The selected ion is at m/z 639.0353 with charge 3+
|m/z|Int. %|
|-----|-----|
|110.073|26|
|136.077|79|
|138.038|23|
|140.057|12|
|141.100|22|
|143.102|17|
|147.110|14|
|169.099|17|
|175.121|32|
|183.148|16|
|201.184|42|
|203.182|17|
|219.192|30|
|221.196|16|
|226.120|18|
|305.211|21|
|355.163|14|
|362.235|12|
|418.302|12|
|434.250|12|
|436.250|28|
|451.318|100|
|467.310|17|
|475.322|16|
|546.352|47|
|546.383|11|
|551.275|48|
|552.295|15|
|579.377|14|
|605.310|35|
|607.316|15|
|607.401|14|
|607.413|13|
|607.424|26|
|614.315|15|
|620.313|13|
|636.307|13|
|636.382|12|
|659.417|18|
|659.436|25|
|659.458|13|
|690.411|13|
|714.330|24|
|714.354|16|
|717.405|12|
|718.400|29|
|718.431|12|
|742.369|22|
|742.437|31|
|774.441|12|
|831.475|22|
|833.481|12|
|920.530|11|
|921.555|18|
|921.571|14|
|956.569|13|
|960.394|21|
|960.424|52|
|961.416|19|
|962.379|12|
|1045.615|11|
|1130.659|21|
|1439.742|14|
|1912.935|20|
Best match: (itraq8)-LGAIVSEAQYQK(itraq8) (high)
Chemical formula: C72[13C]14H143N21[15N]2O25
Intensity explained: 27%
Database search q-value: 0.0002
Fragment matches:
451.318  y1 +K(itraq8)
579.377  y2 +Q
742.437  y3 +Y
418.302  b1 +(itraq8)-L
475.322  b2 +G
546.352  b3 +A
659.436  b4 +I
1045.615  b8
956.569  b7-H2O
136.077  Y immonium
305.211  whole tag

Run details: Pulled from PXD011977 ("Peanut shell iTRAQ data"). The sample under study is from Arachis hypogaea. Conditions of this sample: run type: fraction series; material: shell; extract: high-pH reversed-phase peptide fraction; itraq channels: mixed treatment conditions. The sample was digested using trypsin. Measured on TripleTOF 5600.